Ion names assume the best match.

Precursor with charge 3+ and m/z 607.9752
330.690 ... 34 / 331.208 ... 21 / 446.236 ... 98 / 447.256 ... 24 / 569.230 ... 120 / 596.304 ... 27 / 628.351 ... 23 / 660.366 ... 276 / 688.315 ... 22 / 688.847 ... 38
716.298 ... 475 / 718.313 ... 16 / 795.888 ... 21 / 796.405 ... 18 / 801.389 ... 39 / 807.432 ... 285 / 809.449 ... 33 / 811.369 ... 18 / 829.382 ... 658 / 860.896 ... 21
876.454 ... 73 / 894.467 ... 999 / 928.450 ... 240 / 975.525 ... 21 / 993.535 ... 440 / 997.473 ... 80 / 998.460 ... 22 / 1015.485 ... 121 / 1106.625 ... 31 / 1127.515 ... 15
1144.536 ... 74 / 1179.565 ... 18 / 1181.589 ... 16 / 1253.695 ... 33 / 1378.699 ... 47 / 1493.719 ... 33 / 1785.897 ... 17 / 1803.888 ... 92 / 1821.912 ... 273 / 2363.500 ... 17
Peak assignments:
894.467 y7
829.382 b7
716.298 b6
993.535 y8
807.432 y6
660.366 y5
1821.912 prec
928.450 b8
1015.485 b9
569.230 b5
446.236 y4
997.473 b9-H2O
1144.536 b10-H2O
876.454 y7-H2O
801.389 a7
688.847 b11++
330.690 y5++
1253.695 y10
1106.625 y9
447.256 FLVS internal
998.460 b9-NH3
331.208 y3
975.525 y8-H2O
795.888 b13++
811.369 b7-H2O
Interpretation: THSDQFLVSFK[hydroxyisobutyryl]DVGR
Estimated probability: 90%
Molecular formula: C81H124N22O26 | Intensity explained: 92% | Bond coverage: 9 of 14 | Source protein: ATP synthase F(1) complex subunit gamma, mitochondrial (Atp5f1c, Q91VR2) | Residues: 144-158 | Precursor neutral mass: 1820.904 Da | Residues the ladder does not order: T1-Q5, G14-R15

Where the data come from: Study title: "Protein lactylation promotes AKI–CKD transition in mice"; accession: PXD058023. Derived from Mus musculus. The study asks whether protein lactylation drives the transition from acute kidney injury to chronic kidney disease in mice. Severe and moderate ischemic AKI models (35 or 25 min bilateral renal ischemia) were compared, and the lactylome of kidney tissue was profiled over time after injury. Enzymatic digestion was performed using trypsin. Acquisition instrument: timsTOF Pro. Fragment m/z values are singly charged equivalents where a charge could be assigned, and as recorded otherwise.